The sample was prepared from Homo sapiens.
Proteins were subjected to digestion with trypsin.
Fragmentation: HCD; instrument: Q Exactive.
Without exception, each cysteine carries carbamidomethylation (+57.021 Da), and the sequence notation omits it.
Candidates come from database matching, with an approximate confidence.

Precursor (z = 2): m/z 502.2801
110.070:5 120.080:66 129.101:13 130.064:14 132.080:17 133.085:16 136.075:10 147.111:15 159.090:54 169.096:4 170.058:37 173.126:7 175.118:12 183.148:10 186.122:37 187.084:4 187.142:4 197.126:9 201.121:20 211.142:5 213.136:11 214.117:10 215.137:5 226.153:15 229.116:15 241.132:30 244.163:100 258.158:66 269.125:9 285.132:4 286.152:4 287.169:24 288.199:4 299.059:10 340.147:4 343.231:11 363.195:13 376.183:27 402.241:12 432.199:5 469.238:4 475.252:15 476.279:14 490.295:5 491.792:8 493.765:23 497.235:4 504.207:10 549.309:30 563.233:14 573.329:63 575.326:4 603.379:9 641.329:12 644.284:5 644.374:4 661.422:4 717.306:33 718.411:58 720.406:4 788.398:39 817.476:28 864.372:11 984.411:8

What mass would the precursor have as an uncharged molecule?
In daltons, 1002.546, from (m/z − 1.00728) × 2.

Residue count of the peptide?
Residues: 8.

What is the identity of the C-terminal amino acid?
K, that is, lysine.

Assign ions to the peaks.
{"147.111": "y1 +K", "244.163": "y2 +P", "343.231": "y3 +V", "490.295": "y4 +F", "603.379": "y5 +L", "718.411": "y6 +D", "817.476": "y7 +V", "286.152": "b2 +WV", "129.101": "y1-H2O", "226.153": "y2-H2O", "258.158": "a2", "493.765": "p-NH3²⁺", "376.183": "int(DLF)", "475.252": "int(VDLF)", "120.080": "F immonium", "159.090": "W immonium"}

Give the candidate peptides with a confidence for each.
{"WVDLFVPK": "near certain, 99%"}

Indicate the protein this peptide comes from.
Thyroxine-binding globulin (SERPINA7, P05543), residues 300 to 307.

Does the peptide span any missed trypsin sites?
Count: 0.